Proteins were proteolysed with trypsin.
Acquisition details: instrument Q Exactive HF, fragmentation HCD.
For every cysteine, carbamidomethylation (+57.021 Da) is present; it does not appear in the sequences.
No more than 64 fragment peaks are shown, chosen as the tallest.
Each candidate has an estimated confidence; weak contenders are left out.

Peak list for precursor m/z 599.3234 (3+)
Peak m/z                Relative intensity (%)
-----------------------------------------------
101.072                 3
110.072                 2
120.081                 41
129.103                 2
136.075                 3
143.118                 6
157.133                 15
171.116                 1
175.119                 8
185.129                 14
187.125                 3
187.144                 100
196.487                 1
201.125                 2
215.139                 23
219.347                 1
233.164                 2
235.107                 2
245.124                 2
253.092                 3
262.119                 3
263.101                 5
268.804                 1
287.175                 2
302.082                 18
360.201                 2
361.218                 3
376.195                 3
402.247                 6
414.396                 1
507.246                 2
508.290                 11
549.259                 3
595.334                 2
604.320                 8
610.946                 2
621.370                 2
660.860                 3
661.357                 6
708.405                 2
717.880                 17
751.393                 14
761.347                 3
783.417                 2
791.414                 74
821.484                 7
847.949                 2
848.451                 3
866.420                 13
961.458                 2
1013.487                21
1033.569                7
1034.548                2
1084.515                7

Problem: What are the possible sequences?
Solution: TLFNMRPDISLFVSR (0.99)

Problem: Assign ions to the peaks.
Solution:
120.081 → imm. F
175.119 → y1
187.144 → a2
201.125 → int. IS
215.139 → b2
245.124 → y2-NH3
262.119 → int. FN
361.218 → y3
402.247 → y7-H2O^2+
508.290 → y4
549.259 → int. FNMR
595.334 → y10^2+
621.370 → y5
660.860 → y11^2+
708.405 → y6
717.880 → y12^2+
791.414 → y13^2+
821.484 → y7
847.949 → y14^2+
848.451 → y14^2+ 13C
1033.569 → y9

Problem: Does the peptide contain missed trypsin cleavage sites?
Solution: It has none.

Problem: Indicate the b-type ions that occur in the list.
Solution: b2.

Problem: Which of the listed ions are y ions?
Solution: y1, y3, y4, y5, y6, y7, y9, y10, y11, y12, y13 and y14.